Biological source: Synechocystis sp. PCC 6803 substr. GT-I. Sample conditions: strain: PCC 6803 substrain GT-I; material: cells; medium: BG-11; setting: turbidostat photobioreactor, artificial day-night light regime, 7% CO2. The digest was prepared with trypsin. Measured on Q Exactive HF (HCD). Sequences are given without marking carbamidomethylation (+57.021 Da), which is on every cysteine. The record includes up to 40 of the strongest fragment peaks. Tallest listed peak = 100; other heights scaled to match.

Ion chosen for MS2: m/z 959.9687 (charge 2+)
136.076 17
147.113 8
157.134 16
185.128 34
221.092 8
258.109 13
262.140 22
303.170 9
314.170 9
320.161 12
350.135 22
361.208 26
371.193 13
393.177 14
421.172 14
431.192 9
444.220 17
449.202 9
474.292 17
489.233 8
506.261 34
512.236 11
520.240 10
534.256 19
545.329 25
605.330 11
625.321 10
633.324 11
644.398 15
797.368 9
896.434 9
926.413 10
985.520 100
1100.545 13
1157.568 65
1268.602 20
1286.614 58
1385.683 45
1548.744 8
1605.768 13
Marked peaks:
imm(Y) 136.076
y1 147.113
a2 157.134
b2 185.128
internal GY 221.092
internal AEG 258.109
y2 262.140
b3 314.170
internal GYV 320.161
internal EGY 350.135
y3 361.208
b4 371.193
internal AEGY 421.172
internal EGYV 449.202
y4 474.292
a5 506.261
internal PEDVA 512.236
b5 534.256
y5 545.329
a6 605.330
internal PEDVAI 625.321
b6 633.324
y6 644.398
y9 985.520
y10 1100.545
y11 1157.568
y12-H2O 1268.602
y12 1286.614
y13 1385.683
y14 1548.744
y15 1605.768
Assignment: LAEGYVQ[+0.9840]GDPEDVAIVDK [0.99]
Modified residues: deamidation on Q7
Formula: C84H131N19O32
Share of listed intensity explained: 88%
Bonds covered: 14 of 17
Source protein: Sll1762 protein (sll1762, P73643)
Residues: 329-346
Protein's organism: Synechocystis sp.